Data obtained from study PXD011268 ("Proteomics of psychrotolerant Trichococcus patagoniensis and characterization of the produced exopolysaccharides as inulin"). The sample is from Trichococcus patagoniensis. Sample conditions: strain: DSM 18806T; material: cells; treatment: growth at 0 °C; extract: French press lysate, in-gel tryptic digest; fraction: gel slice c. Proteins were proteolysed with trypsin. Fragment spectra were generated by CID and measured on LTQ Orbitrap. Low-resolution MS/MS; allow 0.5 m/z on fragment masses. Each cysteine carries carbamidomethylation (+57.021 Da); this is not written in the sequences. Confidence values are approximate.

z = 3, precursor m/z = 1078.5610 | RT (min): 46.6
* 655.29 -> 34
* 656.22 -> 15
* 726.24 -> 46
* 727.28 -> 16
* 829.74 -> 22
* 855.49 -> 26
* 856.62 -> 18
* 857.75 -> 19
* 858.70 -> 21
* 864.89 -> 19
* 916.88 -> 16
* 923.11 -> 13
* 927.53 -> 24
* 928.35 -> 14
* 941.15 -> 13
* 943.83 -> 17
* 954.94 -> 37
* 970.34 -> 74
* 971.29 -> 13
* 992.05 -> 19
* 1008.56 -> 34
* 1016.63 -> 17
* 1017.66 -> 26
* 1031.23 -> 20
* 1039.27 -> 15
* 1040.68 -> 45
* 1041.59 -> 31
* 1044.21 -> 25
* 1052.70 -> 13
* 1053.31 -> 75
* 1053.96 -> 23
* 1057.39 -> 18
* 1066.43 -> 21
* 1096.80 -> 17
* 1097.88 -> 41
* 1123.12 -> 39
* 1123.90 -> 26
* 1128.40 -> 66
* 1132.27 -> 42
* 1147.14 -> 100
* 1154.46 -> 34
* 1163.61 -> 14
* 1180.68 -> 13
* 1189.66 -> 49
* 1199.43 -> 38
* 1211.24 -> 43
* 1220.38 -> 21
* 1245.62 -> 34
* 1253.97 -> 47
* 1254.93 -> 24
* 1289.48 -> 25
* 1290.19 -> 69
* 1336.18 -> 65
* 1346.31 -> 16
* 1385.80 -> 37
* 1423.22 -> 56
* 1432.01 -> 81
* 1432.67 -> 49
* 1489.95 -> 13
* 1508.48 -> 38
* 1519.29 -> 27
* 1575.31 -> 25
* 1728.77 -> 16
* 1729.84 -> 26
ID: GGFTTVCAM(ox)PNLNPVPDTADKFAAIQQLIK (prob. 90%) or AALDPESELLNDHLPIGTFASADEAPAVAVAK with an M+1 precursor (prob. 5%)
PTMs: oxidation on M9 | Molecular formula: C143H229N37O44S2 | Precursor error: +10.9 ppm | Intensity explained: 14% | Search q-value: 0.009 | Source protein: Dihydroorotase (pyrC, A0A2T5IL28) | Protein positions: 85-114 | Order taken from the database: F3-T5, C7-M9, P10-A23, A24-K30
Peak annotations (top candidate):
y28+++	1040.68
y21++	1147.14
b23++	1211.24
y24++	1336.18
y25++	1385.80